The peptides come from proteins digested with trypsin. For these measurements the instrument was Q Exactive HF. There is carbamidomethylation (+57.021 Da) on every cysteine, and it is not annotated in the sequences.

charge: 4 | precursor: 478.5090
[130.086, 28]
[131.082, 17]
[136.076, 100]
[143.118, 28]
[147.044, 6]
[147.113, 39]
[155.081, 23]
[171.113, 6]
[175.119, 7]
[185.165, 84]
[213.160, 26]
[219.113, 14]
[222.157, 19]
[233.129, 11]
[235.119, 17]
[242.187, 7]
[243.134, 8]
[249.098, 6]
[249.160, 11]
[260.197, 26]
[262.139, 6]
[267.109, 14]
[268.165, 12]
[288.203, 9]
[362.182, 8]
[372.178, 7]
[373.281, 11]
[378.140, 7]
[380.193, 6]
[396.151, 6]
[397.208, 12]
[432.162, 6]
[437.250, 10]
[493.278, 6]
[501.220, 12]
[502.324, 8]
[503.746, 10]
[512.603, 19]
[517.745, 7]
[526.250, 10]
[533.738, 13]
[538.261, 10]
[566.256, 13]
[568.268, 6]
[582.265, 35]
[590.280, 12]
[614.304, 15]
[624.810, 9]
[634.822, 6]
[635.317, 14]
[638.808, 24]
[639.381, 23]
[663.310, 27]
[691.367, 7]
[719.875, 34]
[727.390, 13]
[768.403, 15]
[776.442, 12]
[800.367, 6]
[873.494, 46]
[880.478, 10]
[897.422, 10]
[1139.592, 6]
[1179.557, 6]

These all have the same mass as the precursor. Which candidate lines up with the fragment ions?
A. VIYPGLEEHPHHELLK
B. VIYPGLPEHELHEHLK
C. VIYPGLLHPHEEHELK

Select A (VIYPGLEEHPHHELLK). Matches among the b and y ions: 15 for A, 9 for B and 8 for C.

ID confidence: 99%
Assigned peaks: 136.076 (imm Y), 185.165 (a2), 873.494 (y7), 147.113 (y1), 719.875 (y12^2), 130.086 (y1-17), 143.118 (internal-GL-28), 663.310 (internal-PGLEEH), 260.197 (y2), 213.160 (b2), 155.081 (internal-PG), 639.381 (y5), 512.603 (y13^3), 235.119 (internal-HP), 614.304 (internal-PHHEL), 768.403 (y13^2), 267.109 (internal-EH), 727.390 (internal-PHHELL), 501.220 (internal-EHPH), 397.208 (internal-PGLE), 268.165 (internal-PGL), 776.442 (y6), 373.281 (y3), 437.250 (y7^2), 526.250 (internal-PGLEE), 362.182 (internal-HEL-18), 502.324 (y4), 243.134 (internal-LE), 378.140 (internal-EEH-18), 372.178 (internal-LEE), 691.367 (y11^2), 242.187 (y2-18), 171.113 (internal-GL), 493.278 (internal-HELL), 1139.592 (y9), 396.151 (internal-EEH), 249.098 (internal-EH-18), 380.193 (internal-HEL), 634.822 (y10^2)